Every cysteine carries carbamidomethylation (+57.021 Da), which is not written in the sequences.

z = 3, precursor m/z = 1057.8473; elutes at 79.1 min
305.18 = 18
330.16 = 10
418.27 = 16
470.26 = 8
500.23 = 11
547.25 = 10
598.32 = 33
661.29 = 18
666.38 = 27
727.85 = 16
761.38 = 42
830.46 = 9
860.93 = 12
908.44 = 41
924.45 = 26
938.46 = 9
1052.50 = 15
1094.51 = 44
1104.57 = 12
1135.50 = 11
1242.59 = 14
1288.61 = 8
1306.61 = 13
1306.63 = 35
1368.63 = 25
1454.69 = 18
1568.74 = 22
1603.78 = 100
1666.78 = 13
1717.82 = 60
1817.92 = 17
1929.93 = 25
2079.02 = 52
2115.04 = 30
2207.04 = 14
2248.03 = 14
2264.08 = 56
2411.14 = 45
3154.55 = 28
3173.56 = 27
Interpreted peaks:
305.18: y3
418.27: y4
666.38: y6
1104.57: y10
1306.61: y12
1603.78: y15
1717.82: y16
2207.04: y21
2264.08: y22
2411.14: y23
470.26: b4
598.32: b5
761.38: b6
908.44: b7
1094.51: b9
1454.69: b13
1568.74: b14
1288.61: y12-H2O
500.23: internal PSISD
Call: IQDLQYFGEFGGVNPSISDSSTYTFLSAK
Chance of being right: 90%
Mods: none
Theoretical neutral mass: 3170.5084 Da
Error: +3.7 ppm
Share of listed intensity explained: 59%
Cleavages seen: 13 of 28
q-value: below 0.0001
Measured neutral mass: 3170.520 Da
Order taken from the database: I1-L4, F10-V13, P15-I17, S18-D19, S20-Y23, T24-F25, S27-K29

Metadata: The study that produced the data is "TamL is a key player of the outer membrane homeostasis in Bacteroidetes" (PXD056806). Source species: Flavobacterium johnsoniae. Conditions of this sample: medium: CYE medium. Digestion of the proteins employed trypsin. Instrument = timsTOF Pro.